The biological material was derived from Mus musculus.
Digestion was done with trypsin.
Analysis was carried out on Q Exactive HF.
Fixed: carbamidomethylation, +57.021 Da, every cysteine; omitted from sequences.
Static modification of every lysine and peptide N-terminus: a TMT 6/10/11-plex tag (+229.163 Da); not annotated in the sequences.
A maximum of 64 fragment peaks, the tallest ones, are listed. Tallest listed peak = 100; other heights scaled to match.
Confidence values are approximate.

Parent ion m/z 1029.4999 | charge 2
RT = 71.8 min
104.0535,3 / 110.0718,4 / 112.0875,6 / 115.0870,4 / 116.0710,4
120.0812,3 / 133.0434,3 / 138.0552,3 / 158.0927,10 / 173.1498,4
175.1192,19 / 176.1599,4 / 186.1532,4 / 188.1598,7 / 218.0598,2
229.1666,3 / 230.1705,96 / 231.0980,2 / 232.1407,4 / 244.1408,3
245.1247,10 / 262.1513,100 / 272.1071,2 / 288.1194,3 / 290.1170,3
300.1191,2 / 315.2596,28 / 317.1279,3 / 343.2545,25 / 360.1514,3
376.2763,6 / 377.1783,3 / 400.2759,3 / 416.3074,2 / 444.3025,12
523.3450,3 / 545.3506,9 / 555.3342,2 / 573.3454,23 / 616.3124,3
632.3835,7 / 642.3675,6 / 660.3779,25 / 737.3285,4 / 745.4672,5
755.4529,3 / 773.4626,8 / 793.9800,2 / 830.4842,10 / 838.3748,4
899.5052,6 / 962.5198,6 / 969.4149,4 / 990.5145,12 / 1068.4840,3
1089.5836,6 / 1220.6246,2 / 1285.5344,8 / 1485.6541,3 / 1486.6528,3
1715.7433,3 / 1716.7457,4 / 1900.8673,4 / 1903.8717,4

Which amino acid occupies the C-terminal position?
Arginine (R)

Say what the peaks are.
175.12 [y1]; 262.15 [y2]; 377.18 [y3]; 737.33 [y7]; 838.37 [y8]; 969.41 [y9]; 1068.48 [y10]; 1285.53 [y12]; 1485.65 [y14]; 1715.74 [y16]; 343.25 [b1]; 444.30 [b2]; 573.35 [b3]; 660.38 [b4]; 773.46 [b5]; 830.48 [b6]; 990.51 [b7]; 1089.58 [b8]; 1220.62 [b9]; 158.09 [y1-NH3]; 244.14 [y2-H2O]; 245.12 [y2-NH3]; 360.15 [y3-NH3]; 555.33 [b3-H2O]; 642.37 [b4-H2O]; 755.45 [b5-H2O]; 315.26 [a1]; 416.31 [a2]; 545.35 [a3]; 632.38 [a4]; 745.47 [a5]; 962.52 [a7]; 218.06 [internal GC]; 231.10 [internal TE]; 272.11 [internal MTG-H2O]; 288.12 [internal TAD]; 290.12 [internal MTG]; 317.13 [internal GCV]; 104.05 [imm(M)]; 112.09 [imm(R-NH3)]; 133.04 [imm(C(cam))]; 230.17 [tag ion]; 1486.65 [y14 M+1]; 1716.75 [y16 M+1]

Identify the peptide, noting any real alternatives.
ITESIGCVMTGMTADSR, probability 0.99